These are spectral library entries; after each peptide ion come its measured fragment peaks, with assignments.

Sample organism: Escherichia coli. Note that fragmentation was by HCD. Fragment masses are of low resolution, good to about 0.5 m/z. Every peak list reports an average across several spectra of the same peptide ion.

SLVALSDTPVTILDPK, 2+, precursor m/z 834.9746
- 201.13,1000 = b2
- 213.16,164
- 226.25,205 = y2-H2O
- 229.17,253
- 233.18,157
- 244.18,910 = y2
- 255.15,150
- 256.12,150
- 272.20,246 = a3
- 282.20,140 = b3-H2O
- 298.24,330
- 300.16,881 = b3
- 312.16,208
- 316.14,156
- 327.24,198
- 340.27,143
- 343.18,236 = a4
- 353.27,218 = b4-H2O
- 355.12,188
- 359.15,242 = y3
- 368.26,266
- 369.27,225
- 371.23,646 = b4
- 387.27,204
- 393.27,153
- 399.21,288
- 411.32,285
- 439.23,138
- 458.27,193
- 466.32,135 = b5-H2O
- 472.29,309 = y4
- 481.24,144
- 486.30,172
- 498.33,139
- 508.23,242
- 524.41,204
- 526.28,211
- 560.30,139
- 578.47,218
- 585.37,180 = y5
- 613.01,168
- 621.41,138
- 639.41,476
- 640.34,205
- 649.31,408
- 686.38,136 = y6 or b7
- 696.34,268
- 749.43,134
- 762.40,256
- 767.41,150
- 809.47,138
- 816.45,134
- 882.56,572 = y8
- 948.52,279
- 973.43,158
- 983.61,771 = y9
- 984.54,389 = y9 isotope
- 1098.69,342 = y10
- 1109.58,167
- 1185.63,583 = y11
- 1186.59,326 = y11 isotope
- 1198.61,160
- 1327.62,188
- 1369.73,293 = y13
Match probability: 0.99

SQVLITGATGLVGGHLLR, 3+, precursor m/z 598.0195
- 215.18,136
- 216.17,1000 = b2
- 242.21,85
- 272.19,234
- 310.26,105
- 315.27,716 = b3
- 428.32,188 = b4
- 456.35,412
- 457.35,366
- 483.32,155
- 499.39,72
- 595.36,167 = y5
- 652.43,877 = y6
- 734.44,68 = y7-NH3
- 739.43,91 = y15^2
- 751.52,700 = y7
- 880.52,155
- 921.63,447 = y9
- 922.57,319 = y9 isotope
- 923.49,82
- 1022.63,498 = y10
- 1093.75,80 = y11
- 1150.63,389 = y12
- 1251.78,304 = y13
- 1252.80,241 = y13 isotope
Match probability: 0.99

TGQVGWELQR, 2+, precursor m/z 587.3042
- 240.17,42
- 244.19,37
- 262.17,194
- 263.16,124
- 286.50,32
- 287.26,300 = b3
- 303.27,40 = y2
- 304.15,35
- 322.12,33
- 341.24,37
- 349.22,33
- 358.17,46 = a4
- 376.22,32
- 377.26,40
- 386.23,51 = b4
- 403.31,43
- 404.19,39
- 405.36,39
- 416.33,73 = y3
- 426.21,43 = b5-NH3
- 432.02,80
- 433.02,39
- 454.12,31
- 472.19,33
- 499.47,112 = y8-H2O^2
- 504.67,48
- 508.26,41
- 510.26,77
- 511.27,48
- 514.03,61
- 531.35,33
- 532.15,35
- 545.31,157 = y4
- 546.28,34 = y4 isotope
- 569.35,42
- 578.17,61
- 621.37,35
- 622.33,105
- 623.36,186
- 624.35,144
- 667.37,31
- 721.44,38
- 722.40,120
- 723.43,136
- 724.41,43
- 731.45,151 = y5
- 732.42,52 = y5 isotope
- 771.36,36
- 788.51,1000 = y6
- 789.49,244 = y6 isotope
- 823.46,63
- 824.55,84
- 825.43,31
- 862.46,38
- 863.47,104
- 864.46,39
- 879.44,51
- 880.49,156
- 881.48,254
- 882.53,93
- 887.54,481 = y7
- 888.53,167 = y7 isotope
- 1015.60,39 = y8
- 1044.56,62
Match probability: 0.99